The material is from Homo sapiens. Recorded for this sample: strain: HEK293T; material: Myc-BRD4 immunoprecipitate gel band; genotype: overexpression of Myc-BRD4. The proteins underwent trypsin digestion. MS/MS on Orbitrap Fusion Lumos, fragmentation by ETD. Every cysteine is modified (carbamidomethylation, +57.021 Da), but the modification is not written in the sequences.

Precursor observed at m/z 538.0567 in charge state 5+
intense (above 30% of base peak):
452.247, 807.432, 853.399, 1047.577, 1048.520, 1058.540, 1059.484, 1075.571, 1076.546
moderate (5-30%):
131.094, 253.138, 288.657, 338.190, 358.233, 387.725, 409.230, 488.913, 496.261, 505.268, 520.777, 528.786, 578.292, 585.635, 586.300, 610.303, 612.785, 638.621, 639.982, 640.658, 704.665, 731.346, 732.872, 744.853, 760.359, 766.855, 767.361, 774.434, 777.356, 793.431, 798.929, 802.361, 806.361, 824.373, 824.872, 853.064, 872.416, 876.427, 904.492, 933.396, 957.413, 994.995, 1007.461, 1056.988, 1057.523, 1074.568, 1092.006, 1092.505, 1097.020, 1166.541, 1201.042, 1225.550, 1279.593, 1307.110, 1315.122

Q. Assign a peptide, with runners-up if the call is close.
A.
  LMFSNCYKYNPPDHEVVAM[Oxidation]ARK 99%

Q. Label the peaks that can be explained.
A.
mz,ion
131.094,z1
358.233,z3
505.268,z4
253.138,z4^2
288.657,z5^2
338.190,z6^2
774.434,z7
387.725,z7^2
452.247,z8^2
520.777,z9^2
578.292,z10^2
585.635,z15^3
639.982,z16^3
731.346,z18^3
760.359,z19^3
409.230,c3
496.261,c4
610.303,c5
933.396,c7
612.785,c9^2
766.855,c12^2
824.373,c13^2
957.413,c15^2
638.621,c15^3
704.665,c17^3
1092.006,c18^2
777.356,c19^3
1201.042,c20^2
853.064,c21^3
904.492,z8+1
767.361,c12^2 isotope
824.872,c13^2 isotope
853.399,c21^3 isotope
1092.505,c18^2 isotope

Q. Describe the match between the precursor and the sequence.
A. Theoretical m/z 538.0573; mass error -1.1 ppm.

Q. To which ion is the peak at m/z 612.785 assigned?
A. It is c9^2 at m/z 612.785: the first 9 residues (LMFSNCYKY), charge 2+.

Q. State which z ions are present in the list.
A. z1, z3, z4, z5, z6, z7, z8, z9, z10, z15, z16, z18 and z19.